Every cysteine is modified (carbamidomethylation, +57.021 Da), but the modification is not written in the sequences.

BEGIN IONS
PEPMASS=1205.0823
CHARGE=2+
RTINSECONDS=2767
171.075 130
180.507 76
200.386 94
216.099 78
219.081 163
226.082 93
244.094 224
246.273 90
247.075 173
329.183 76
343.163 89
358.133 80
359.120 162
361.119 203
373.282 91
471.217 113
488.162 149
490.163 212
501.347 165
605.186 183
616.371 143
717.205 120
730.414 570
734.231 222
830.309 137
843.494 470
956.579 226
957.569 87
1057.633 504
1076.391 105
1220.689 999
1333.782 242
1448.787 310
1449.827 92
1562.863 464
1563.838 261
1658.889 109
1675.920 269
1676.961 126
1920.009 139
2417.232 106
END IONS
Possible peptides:
1) DMNEDELNDIYTLLNDQIIK 99%
Modifications: none | Chemical formula: C103H165N25O39S | Calculated monoisotopic mass: 2408.1417 Da | Precursor mass error: +3.5 ppm | Explained intensity: 82% | Bonds covered: 16 of 19 | Precursor neutral mass: 2408.150 Da | Residues the ladder does not order: D1-M2, I18-K20
What each peak is: 373.282 y3; 501.347 y4; 616.371 y5; 730.414 y6; 843.494 y7; 956.579 y8; 1057.633 y9; 1220.689 y10; 1333.782 y11; 1448.787 y12; 1562.863 y13; 1675.920 y14; 1920.009 y16; 247.075 b2; 361.119 b3; 490.163 b4; 605.186 b5; 734.231 b6; 1076.391 b9; 1658.889 y14-NH3; 717.205 b6-NH3; 219.081 a2; 216.099 NE-CO internal; 226.082 NE-H2O internal; 244.094 NE internal; 343.163 LND internal; 359.120 NED internal; 488.162 NEDE internal

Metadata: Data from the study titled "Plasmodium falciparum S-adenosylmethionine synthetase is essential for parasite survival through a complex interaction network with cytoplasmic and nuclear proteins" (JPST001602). Digestion: trypsin. Fragment ions were generated by HCD.